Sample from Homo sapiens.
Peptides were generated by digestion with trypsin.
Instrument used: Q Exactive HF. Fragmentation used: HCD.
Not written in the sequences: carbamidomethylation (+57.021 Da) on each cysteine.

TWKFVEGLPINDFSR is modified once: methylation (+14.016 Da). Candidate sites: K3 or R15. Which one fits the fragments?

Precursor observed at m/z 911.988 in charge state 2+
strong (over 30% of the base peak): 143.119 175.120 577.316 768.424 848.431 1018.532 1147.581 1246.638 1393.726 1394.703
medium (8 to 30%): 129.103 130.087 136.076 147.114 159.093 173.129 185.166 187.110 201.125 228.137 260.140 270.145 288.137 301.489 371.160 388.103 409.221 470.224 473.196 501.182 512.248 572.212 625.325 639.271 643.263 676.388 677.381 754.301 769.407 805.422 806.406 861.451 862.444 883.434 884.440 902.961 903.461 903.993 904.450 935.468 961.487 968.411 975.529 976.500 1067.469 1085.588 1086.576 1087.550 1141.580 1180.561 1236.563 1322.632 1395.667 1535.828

Answer: K3 (TWK[Methyl]FVEGLPINDFSR). Ion evidence (y9 at 1018.532, y10 at 1147.581 and y12 at 1393.726) fits K3, not R15.

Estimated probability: 0.90
Ion assignments:
* 175.120 = y1
* 409.221 = y3
* 848.431 = y7
* 1018.532 = y9
* 1147.581 = y10
* 1246.638 = y11
* 1393.726 = y12
* 1535.828 = y13
* 768.424 = y13++
* 861.451 = y14++
* 288.137 = b2
* 577.316 = b4
* 676.388 = b5
* 805.422 = b6
* 862.444 = b7
* 975.529 = b8
* 260.140 = a2
* 902.961 = parent-H2O++
* 903.461 = parent-NH3++
* 228.137 = IN internal
* 159.093 = W immonium